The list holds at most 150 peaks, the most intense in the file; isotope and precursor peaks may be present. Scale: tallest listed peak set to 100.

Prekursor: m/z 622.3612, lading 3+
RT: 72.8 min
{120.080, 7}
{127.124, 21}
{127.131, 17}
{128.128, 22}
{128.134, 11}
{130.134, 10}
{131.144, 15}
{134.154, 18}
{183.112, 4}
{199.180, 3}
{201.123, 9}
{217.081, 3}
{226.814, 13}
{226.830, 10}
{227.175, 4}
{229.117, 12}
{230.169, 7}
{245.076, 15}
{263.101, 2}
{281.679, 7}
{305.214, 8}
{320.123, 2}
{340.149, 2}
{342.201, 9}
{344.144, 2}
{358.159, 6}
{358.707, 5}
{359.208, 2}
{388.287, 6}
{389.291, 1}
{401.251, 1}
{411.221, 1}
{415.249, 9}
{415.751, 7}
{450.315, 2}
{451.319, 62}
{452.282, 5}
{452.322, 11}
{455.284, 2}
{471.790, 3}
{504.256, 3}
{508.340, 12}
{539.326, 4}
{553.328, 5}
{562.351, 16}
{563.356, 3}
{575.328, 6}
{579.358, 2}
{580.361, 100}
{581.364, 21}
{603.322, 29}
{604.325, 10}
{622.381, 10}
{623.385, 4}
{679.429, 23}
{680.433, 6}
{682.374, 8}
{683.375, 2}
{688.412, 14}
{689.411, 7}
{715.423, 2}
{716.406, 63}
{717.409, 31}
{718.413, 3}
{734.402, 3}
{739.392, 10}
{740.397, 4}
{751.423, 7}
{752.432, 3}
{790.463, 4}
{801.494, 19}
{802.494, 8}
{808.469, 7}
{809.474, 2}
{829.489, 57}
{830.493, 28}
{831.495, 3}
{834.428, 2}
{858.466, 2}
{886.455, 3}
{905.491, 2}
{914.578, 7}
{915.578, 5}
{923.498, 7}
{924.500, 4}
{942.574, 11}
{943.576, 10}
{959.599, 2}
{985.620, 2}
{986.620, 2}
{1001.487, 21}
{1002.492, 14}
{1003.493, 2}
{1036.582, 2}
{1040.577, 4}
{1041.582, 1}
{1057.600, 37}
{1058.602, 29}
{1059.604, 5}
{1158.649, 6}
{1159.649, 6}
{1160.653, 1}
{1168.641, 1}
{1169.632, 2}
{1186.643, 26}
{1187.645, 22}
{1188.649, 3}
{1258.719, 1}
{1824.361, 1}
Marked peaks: 127.124 [tag reporter], 127.131 [tag reporter], 128.128 [tag reporter], 128.134 [tag reporter], 130.134 [tag reporter], 131.144 [tag reporter], 134.154 [tag reporter], 199.180 [IL-CO internal], 201.123 [LD-CO internal], 217.081 [DE-CO internal], 227.175 [IL internal], 229.117 [LD internal], 245.076 [DE internal], 281.679 [y2-H2O++], 305.214 [intact tag], 340.149 [LDE-H2O internal], 342.201 [LLD internal], 344.144 [DEV internal], 358.159 [LDE internal], 358.707 [b6++], 359.208 [b6++ M+1], 415.249 [b7++], 415.751 [b7++ M+1], 451.319 [y1], 452.322 [y1 M+1], 455.284 [ILLD internal], 471.790 [b8++], 504.256 [b4], 562.351 [y2-H2O], 563.356 [y2-H2O M+1], 575.328 [a5], 580.361 [y2], 581.364 [y2 M+1], 603.322 [b5], 604.325 [b5 M+1], 679.429 [y3], 680.433 [y3 M+1], 688.412 [a6], 689.411 [a6 M+1], 716.406 [b6], 717.409 [b6 M+1], 718.413 [b6 M+2], 790.463 [y4-H2O], 801.494 [a7], 802.494 [a7 M+1], 808.469 [y4], 809.474 [y4 M+1], 829.489 [b7], 830.493 [b7 M+1], 831.495 [b7 M+2], 905.491 [y5-H2O], 914.578 [a8], 915.578 [a8 M+1], 923.498 [y5], 924.500 [y5 M+1], 942.574 [b8], 943.576 [b8 M+1], 1036.582 [y6], 1040.577 [b9-NH3], 1041.582 [b9-NH3 M+1], 1057.600 [b9], 1058.602 [b9 M+1], 1059.604 [b9 M+2], 1158.649 [a10], 1159.649 [a10 M+1], 1160.653 [a10 M+2], 1168.641 [b10-H2O], 1186.643 [b10], 1187.645 [b10 M+1], 1188.649 [b10 M+2]
Peptide candidates: {"RPYSVILLDEVEK[+304.2071]": "almost certain, 99%"}
Modifications: a TMTpro tag on K13; Formula: C79[13C]7H142N18[15N]2O25; Calculated mass: 1864.0631 Da; Matched intensity: 83%; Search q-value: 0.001; Neutral mass: 1864.062 Da; Order taken from the database: R1-S4

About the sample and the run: Proteolysis: trypsin. Tandem mass spectra were obtained on Orbitrap Fusion Lumos.